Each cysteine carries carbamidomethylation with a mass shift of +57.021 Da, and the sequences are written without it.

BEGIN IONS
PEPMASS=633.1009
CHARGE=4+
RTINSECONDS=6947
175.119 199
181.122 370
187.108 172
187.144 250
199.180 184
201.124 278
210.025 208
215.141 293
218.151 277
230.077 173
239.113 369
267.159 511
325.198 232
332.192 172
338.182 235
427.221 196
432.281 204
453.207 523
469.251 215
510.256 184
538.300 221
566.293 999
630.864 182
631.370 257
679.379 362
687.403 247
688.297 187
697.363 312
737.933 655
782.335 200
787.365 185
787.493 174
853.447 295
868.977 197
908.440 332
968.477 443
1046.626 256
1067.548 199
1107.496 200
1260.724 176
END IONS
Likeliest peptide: THVDILNDFTLDVMKELITLAK (good, 90%)
Modifications: none; Calculated monoisotopic mass: 2528.3560 Da; Matched intensity: 59%; Precursor neutral mass: 2528.374 Da; Residues whose order the peaks leave open: T1-H2, D12-V13, M14-K15, E16-I18, T19-L20, A21-K22
Assigned peaks: internal-TL-28 (187.144), y2-17 (201.124), internal-TL (215.141), y2 (218.151), internal-ND (230.077), b2 (239.113), b3 (338.182), y4 (432.281), b4 (453.207), a5 (538.300), b5 (566.293), y11^2 (630.864), y11^2+i (631.370), b6 (679.379), y12^2 (687.403), y13^2 (737.933), y7 (787.493), y15^2 (868.977), b8 (908.440), y9 (1046.626), y11 (1260.724)

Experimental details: The biological material was derived from Homo sapiens. Conditions of this sample: material: lung tissue; clinical group: adjacent non-malignant lung tissue; method: nanoLC-MS/MS, Q Exactive Plus, data-dependent, label-free. Protein digestion was performed with trypsin. Fragmentation: HCD.